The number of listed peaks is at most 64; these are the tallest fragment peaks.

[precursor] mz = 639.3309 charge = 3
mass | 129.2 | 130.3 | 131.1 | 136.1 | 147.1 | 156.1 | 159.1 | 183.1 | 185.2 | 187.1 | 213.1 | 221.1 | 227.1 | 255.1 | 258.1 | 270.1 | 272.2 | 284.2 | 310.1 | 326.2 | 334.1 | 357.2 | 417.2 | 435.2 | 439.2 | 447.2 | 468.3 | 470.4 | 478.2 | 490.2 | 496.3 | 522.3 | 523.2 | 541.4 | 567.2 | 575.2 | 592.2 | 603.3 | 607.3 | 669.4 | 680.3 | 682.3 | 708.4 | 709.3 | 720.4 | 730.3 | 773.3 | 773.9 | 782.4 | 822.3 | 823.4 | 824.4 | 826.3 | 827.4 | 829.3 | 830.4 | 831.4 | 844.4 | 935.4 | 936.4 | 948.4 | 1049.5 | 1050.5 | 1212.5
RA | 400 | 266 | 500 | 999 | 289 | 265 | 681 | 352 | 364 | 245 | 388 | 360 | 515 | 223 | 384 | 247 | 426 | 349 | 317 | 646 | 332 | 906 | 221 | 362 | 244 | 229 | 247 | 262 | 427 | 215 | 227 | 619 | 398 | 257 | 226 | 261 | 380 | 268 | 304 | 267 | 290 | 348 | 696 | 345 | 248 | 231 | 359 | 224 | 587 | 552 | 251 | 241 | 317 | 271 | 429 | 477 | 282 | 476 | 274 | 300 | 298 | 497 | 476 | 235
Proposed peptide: SAVLGEFYTDLKNPAYK
How sure: 99%
Modified residues: none
Elemental formula: C89H134N20O27
Calculated monoisotopic mass: 1914.9727 Da
Precursor error: -1.0 ppm
Backbone bonds with an ion: 13 of 16
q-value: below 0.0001
Taxon: Trichodesmium erythraeum
Fragment assignments: a2 (131.1), imm Y (136.1), y1 (147.1), b2 (159.1), b3 (258.1), y2 (310.1), y7(2+) (417.2), y4 (478.2), y5-NH3 (575.2), y5 (592.2), y10(2+) (607.3), y11(2+) (680.3), y6 (720.4), y13(2+) (773.3), y14(2+) (830.4), y8 (948.4), y9 (1049.5), y10 (1212.5)

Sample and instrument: Sample organism: Trichodesmium erythraeum IMS101. Experimental condition: strain: IMS101. The sample was digested using trypsin. The mass spectrometer used for acquisition was Orbitrap Fusion. Low-resolution MS/MS; allow 0.5 m/z on fragment masses.